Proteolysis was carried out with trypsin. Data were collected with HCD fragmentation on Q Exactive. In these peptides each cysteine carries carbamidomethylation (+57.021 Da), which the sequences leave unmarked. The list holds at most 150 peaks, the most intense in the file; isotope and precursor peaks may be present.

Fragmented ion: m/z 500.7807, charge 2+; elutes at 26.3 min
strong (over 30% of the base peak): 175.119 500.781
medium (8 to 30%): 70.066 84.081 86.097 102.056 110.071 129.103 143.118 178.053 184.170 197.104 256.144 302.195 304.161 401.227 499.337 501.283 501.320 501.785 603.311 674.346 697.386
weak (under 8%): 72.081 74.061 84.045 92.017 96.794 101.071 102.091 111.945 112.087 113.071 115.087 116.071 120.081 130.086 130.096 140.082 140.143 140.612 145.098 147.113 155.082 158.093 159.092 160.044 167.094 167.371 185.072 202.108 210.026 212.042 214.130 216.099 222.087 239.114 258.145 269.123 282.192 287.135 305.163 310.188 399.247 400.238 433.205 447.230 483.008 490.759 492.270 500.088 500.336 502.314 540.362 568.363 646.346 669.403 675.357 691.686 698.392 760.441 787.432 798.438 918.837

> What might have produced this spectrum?
GRLAGIEER
Reliability: secure

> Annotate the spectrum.
175.119 y1; 304.161 y2; 433.205 y3; 603.311 y5; 674.346 y6; 787.432 y7; 214.130 b2; 568.363 b6; 158.093 y1-NH3; 287.135 y2-NH3; 197.104 b2-NH3; 310.188 b3-NH3; 540.362 a6; 492.270 precursor-NH3^2+; 500.781 precursor^2+; 84.045 E-H2O immonium; 86.097 L/I immonium; 102.056 E immonium; 112.087 R-NH3 immonium; 305.163 y2 M+1; 501.283 precursor^2+ M+1; 501.785 precursor^2+ M+2

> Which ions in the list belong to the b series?
b2 and b6.

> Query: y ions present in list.
y1, y2, y3, y5, y6 and y7.